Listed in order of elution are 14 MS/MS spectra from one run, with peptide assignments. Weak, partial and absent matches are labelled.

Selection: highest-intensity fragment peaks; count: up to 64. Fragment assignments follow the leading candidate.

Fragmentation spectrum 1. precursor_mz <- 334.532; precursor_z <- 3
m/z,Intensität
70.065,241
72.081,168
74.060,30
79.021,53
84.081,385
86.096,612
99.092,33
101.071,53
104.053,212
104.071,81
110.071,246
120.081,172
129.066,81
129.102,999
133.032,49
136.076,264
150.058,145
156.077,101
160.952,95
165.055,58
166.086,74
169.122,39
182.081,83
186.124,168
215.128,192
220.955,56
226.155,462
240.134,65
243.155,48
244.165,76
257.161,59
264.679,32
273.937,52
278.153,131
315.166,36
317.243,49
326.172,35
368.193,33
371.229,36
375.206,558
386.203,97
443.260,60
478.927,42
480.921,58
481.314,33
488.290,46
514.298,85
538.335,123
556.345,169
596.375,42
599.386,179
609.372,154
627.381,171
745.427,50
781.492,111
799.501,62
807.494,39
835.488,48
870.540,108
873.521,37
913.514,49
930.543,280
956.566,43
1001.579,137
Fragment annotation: 70.065 [immonium P], 84.081 [immonium K-NH3], 86.096 [immonium L/I], 101.071 [a2], 104.053 [immonium M], 120.081 [b3-H2O^2+], 129.066 [b2], 150.058 [y1], 240.134 [b3-NH3], 257.161 [b3], 278.153 [y2], 315.166 [int GKE], 368.193 [b4-H2O], 371.229 [int EKL], 375.206 [y3], 386.203 [b4], 443.260 [int GKEK], 488.290 [y4], 514.298 [b5], 599.386 [a6], 609.372 [b6-H2O], 627.381 [b6], 745.427 [y6], 873.521 [y7], 913.514 [y8-NH3], 930.543 [y8], 1001.579 [parent]
Best match: AGKEKLPKM
Certainty: almost certain

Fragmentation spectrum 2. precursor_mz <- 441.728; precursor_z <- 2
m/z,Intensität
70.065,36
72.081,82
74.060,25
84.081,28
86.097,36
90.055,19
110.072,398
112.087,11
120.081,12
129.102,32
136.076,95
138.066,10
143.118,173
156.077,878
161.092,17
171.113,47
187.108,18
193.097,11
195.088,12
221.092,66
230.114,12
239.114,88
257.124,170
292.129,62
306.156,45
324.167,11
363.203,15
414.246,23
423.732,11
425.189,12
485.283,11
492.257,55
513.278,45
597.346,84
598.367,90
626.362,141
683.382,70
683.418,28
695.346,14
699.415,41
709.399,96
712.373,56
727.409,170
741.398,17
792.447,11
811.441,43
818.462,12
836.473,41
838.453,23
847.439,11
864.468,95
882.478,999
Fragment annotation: 70.065 [immonium P], 72.081 [immonium V], 90.055 [y1], 110.072 [immonium H], 136.076 [immonium Y], 187.108 [y2], 193.097 [a2], 221.092 [b2], 292.129 [b3], 306.156 [y3-H2O], 324.167 [y3], 492.257 [y5]
Best match: YGAVPAHPA
Certainty: more likely than not
Probably co-isolated: AVDRAITH (2+, m/z 441.74): 156.077 [y1], 171.113 [b2], 257.124 [y2], 513.278 [b5], 597.346 [y5], 626.362 [b6], 712.373 [y6], 727.409 [b7], 811.441 [y7]

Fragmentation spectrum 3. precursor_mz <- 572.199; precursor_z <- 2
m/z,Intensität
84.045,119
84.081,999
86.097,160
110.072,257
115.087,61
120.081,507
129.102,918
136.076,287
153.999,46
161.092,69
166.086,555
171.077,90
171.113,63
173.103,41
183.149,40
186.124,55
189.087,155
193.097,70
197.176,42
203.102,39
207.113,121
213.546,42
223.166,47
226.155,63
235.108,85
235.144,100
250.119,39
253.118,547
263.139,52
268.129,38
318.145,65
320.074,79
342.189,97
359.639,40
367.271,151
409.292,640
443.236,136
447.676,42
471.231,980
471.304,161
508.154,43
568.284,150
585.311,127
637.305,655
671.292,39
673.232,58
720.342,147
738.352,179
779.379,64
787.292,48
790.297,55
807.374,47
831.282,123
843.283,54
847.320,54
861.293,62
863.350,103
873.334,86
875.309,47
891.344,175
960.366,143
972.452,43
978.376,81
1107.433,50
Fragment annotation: -
Best match: unknown

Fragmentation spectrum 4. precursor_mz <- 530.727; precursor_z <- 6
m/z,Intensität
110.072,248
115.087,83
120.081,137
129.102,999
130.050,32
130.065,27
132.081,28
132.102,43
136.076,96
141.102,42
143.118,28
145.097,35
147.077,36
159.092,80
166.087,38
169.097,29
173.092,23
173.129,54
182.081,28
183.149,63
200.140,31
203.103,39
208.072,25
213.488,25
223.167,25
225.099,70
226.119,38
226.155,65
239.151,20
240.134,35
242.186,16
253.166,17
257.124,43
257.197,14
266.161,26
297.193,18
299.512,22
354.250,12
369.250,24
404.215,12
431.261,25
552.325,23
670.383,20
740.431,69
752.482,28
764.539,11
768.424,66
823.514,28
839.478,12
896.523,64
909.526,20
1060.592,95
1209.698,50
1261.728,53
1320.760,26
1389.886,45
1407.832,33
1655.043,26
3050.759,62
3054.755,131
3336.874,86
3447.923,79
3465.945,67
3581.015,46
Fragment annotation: -
Best match: unassigned

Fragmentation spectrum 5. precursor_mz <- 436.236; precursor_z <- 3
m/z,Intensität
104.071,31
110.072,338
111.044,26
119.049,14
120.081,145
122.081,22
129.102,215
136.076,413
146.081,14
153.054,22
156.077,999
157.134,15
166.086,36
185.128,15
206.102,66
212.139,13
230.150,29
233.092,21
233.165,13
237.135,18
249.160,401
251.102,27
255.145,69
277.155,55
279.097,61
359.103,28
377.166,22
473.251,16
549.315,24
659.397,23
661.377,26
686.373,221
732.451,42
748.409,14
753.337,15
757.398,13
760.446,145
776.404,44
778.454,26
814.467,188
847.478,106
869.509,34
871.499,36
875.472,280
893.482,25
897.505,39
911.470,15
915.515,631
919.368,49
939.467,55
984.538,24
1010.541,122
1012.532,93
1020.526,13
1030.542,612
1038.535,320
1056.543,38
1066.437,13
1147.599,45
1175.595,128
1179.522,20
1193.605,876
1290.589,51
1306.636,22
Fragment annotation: 110.072 [immonium H], 120.081 [immonium F], 136.076 [immonium Y], 156.077 [y1], 212.139 [int TK-H2O], 230.150 [int TK], 237.135 [y2-H2O], 249.160 [a2], 251.102 [int YD-CO], 255.145 [y2], 277.155 [b2], 279.097 [int YD], 473.251 [y4], 686.373 [y6], 814.467 [y7], 897.505 [y8-H2O], 915.515 [y8], 1012.532 [y9-H2O], 1030.542 [y9], 1175.595 [y10-H2O], 1193.605 [y10]
Best match: IYDTKGRFAVH
Certainty: almost certain

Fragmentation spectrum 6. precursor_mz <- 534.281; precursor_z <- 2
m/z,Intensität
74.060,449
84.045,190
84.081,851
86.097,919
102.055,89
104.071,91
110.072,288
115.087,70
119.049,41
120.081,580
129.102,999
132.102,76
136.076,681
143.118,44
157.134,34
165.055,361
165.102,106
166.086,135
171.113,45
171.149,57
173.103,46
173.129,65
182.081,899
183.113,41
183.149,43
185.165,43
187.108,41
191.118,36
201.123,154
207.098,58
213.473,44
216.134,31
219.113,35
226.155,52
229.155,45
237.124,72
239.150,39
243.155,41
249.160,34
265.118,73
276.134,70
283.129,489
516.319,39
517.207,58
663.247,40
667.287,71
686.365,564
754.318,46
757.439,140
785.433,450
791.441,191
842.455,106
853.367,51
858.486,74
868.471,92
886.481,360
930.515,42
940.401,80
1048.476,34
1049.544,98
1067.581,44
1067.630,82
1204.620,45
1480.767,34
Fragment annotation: 74.060 [immonium T], 84.045 [immonium E-H2O], 102.055 [immonium E], 136.076 [immonium Y], 171.149 [a2], 182.081 [y1], 265.118 [y2-H2O], 283.129 [y2], 686.365 [b6], 757.439 [a7], 785.433 [b7], 858.486 [a8], 868.471 [b8-H2O], 886.481 [b8]
Best match: VVRVCEVTY
Certainty: more likely than not

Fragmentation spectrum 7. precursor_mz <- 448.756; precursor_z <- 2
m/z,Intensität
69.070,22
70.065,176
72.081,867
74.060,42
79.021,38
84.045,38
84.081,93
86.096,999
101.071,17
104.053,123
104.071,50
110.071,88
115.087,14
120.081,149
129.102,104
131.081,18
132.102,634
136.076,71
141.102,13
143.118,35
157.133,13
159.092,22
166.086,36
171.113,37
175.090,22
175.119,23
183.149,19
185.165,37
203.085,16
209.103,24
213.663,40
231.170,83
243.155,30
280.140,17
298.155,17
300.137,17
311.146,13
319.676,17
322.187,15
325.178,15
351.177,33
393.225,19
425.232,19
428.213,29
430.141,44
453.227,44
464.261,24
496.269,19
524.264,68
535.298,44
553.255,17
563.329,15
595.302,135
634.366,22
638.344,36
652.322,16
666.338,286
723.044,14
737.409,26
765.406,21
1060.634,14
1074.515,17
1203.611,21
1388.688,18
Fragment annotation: 72.081 [immonium V], 86.096 [immonium L/I], 104.053 [immonium M], 110.071 [immonium H], 132.102 [y1], 143.118 [int AV-CO], 171.113 [int AV], 175.090 [a2], 203.085 [b2], 209.103 [int HA], 231.170 [y2], 280.140 [int HAA], 298.155 [b6^2+], 322.187 [int AIH], 351.177 [int HAAA], 393.225 [int AIHA], 425.232 [a4], 453.227 [b4], 496.269 [a5], 524.264 [b5], 595.302 [b6], 638.344 [a7], 666.338 [b7], 737.409 [a8], 765.406 [b8]
Best match: MAIHAAAVL
Certainty: highly likely

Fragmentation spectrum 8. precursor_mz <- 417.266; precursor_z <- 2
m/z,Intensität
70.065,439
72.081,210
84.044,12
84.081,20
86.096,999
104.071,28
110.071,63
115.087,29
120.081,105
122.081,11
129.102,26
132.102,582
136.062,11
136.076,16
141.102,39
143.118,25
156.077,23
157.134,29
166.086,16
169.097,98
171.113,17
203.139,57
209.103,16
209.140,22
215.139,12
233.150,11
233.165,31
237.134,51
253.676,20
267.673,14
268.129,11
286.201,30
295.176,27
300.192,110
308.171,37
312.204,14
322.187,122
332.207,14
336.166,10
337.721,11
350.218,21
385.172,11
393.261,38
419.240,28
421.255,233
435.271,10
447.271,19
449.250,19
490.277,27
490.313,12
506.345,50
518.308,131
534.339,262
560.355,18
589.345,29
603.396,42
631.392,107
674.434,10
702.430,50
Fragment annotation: 70.065 [immonium P], 72.081 [immonium V], 86.096 [immonium L/I], 110.071 [immonium H], 132.102 [y1], 141.102 [int PA-CO], 157.134 [a2], 169.097 [int PA], 203.139 [y2], 209.103 [int AH], 209.140 [int HV-CO], 237.134 [int HV], 267.673 [b5^2+], 300.192 [y3], 308.171 [int AHV], 322.187 [b3], 350.218 [int HVL], 393.261 [a4], 421.255 [b4], 447.271 [int HVLP], 506.345 [a5], 534.339 [b5], 603.396 [a6], 631.392 [b6], 674.434 [a7], 702.430 [b7]
Best match: IAHVLPAL
Certainty: more likely than not

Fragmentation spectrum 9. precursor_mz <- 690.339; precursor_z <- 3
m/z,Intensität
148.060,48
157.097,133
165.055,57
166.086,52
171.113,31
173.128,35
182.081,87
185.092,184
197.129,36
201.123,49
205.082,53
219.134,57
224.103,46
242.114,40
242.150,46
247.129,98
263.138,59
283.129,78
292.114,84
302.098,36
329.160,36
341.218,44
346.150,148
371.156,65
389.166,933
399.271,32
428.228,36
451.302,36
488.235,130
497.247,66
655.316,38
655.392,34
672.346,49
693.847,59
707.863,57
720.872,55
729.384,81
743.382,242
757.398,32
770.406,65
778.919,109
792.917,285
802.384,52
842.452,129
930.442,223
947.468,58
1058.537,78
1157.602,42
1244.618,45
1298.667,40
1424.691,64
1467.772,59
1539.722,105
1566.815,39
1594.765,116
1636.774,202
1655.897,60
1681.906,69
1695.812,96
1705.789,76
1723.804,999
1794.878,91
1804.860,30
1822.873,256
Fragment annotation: -
Best match: not identified

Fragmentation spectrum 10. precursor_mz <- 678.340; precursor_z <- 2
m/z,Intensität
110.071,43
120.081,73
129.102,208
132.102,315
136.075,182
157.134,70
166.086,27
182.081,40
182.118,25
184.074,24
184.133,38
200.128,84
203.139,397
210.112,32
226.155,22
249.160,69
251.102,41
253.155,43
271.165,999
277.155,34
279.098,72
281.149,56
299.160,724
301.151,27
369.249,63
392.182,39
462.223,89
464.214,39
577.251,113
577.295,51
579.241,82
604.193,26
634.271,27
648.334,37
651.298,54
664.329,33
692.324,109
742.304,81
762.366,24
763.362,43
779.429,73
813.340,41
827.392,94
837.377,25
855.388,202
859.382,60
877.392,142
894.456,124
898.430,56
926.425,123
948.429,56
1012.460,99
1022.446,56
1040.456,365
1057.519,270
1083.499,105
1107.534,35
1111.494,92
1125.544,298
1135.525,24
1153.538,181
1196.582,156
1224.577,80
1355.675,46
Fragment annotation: -
Best match: none found

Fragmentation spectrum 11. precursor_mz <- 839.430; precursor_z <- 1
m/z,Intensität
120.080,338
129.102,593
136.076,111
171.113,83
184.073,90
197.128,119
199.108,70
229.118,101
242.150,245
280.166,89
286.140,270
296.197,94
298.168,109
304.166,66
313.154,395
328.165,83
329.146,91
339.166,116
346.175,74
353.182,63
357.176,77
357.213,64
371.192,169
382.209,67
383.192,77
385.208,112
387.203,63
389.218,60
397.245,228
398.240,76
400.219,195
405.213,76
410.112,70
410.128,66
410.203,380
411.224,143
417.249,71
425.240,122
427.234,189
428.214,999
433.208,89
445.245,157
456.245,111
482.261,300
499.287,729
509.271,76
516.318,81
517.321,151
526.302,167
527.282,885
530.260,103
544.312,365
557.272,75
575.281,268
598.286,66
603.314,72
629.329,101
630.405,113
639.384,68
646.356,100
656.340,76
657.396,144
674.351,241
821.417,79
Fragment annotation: 120.080 [immonium F], 242.150 [b3], 286.140 [int VEG], 304.166 [int GVF], 313.154 [y2], 353.182 [b4-H2O], 357.176 [int AVEG], 371.192 [b4], 385.208 [int VEGV], 400.219 [a5], 410.203 [b5-H2O], 428.214 [b5], 433.208 [int EGVF], 499.287 [a6], 509.271 [b6-H2O], 527.282 [b6], 598.286 [y5], 646.356 [a7], 656.340 [b7-H2O], 674.351 [b7], 821.417 [parent-H2O]
Best match: AAVEGVFF
Certainty: highly likely

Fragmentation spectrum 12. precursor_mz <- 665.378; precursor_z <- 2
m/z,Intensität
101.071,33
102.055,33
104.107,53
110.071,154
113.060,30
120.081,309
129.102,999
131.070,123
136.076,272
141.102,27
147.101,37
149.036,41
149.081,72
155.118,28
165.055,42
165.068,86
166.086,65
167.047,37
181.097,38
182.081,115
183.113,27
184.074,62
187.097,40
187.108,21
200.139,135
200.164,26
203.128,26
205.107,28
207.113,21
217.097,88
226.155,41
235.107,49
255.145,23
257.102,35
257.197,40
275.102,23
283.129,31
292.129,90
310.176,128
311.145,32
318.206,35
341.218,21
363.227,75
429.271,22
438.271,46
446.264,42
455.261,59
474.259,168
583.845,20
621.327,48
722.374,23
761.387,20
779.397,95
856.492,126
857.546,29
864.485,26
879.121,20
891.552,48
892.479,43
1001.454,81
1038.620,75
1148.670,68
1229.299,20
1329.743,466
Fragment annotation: -
Best match: none found

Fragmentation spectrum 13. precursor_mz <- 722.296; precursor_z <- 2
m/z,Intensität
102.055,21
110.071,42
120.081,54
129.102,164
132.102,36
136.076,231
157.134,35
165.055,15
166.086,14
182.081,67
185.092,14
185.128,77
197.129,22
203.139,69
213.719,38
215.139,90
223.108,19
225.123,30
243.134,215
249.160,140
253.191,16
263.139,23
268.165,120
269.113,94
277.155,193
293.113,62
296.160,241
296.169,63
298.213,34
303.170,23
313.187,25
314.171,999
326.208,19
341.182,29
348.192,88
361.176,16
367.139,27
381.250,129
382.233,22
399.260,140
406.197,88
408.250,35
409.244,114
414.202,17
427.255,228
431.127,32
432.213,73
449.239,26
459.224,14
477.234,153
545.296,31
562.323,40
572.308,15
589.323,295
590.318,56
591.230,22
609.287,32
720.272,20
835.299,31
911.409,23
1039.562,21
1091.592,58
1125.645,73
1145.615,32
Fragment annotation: -
Best match: no peptide assigned

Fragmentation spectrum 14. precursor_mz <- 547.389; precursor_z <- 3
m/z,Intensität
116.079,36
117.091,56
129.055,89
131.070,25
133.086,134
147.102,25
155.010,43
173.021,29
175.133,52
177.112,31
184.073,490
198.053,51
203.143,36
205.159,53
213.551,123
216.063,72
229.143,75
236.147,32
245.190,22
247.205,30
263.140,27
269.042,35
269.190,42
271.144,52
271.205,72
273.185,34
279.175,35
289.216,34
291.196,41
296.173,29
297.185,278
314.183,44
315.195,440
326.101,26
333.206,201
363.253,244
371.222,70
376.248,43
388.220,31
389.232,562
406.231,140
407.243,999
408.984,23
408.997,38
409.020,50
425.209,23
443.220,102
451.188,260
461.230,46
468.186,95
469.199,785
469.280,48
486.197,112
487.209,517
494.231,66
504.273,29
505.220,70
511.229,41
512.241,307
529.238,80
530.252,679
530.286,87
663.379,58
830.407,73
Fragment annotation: -
Best match: not identified

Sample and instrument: Species in the dataset: Homo sapiens and Human immunodeficiency virus 1. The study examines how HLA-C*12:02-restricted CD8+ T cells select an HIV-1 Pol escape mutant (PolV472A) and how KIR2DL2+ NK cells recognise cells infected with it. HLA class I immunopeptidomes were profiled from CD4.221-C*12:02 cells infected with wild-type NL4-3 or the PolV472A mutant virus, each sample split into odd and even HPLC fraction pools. Sample conditions: strain: CD4.221-C*12:02; material: B lymphoblastoid cells; treatment: HIV-1 NL4-3 PolV472A infection; genotype: virus Pol V472A mutant; time: 3 days post infection; extract: HLA class I peptides (W6/32 immunoprecipitation); fraction: even fraction pool. There was no protease digestion in this experiment. Data were collected on Q Exactive HF.